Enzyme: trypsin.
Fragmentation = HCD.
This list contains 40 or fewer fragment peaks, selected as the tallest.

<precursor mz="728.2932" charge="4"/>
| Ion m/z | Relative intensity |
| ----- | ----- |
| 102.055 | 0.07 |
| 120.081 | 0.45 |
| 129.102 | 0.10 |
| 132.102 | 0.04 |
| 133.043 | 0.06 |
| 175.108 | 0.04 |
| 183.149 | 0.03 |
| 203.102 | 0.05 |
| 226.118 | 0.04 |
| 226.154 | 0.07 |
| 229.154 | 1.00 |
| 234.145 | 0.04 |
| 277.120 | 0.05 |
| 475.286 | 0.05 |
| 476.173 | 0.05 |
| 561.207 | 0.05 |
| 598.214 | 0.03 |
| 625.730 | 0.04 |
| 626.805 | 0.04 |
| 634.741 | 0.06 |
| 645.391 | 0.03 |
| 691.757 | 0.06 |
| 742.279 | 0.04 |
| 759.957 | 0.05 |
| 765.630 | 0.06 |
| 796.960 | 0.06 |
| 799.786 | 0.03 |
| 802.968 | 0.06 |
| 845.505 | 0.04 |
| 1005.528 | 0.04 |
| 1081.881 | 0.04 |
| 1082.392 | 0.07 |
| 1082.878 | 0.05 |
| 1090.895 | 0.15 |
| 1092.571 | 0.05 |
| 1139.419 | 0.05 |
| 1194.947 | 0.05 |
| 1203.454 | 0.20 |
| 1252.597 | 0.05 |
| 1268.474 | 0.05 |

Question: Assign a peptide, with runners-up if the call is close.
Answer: DTHEDHDTSTENTDESNHDPQFEPI
Posterior probability: 0.99

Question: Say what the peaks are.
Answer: imm(E) (102.055), imm(F) (120.081), y1 (132.102), internal PQ (226.118), y2 (229.154), internal FE (277.120), b8^2+ (476.173), b10-H2O^2+ (561.207), b5 (598.214), b11-H2O^2+ (625.730), b11^2+ (634.741), b12^2+ (691.757), b13^2+ (742.279), b20^3+ (759.957), b14^2+ (799.786), b19-H2O^2+ (1081.881), b19-NH3^2+ (1082.392), b19^2+ (1090.895), b10 (1139.419), b21-NH3^2+ (1194.947), b21^2+ (1203.454), b11 (1268.474)

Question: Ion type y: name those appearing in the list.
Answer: y1 and y2.

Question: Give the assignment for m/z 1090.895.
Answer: For m/z 1090.895, the assignment is b19^2+: the first 19 residues (DTHEDHDTSTENTDESNHD), charge 2+.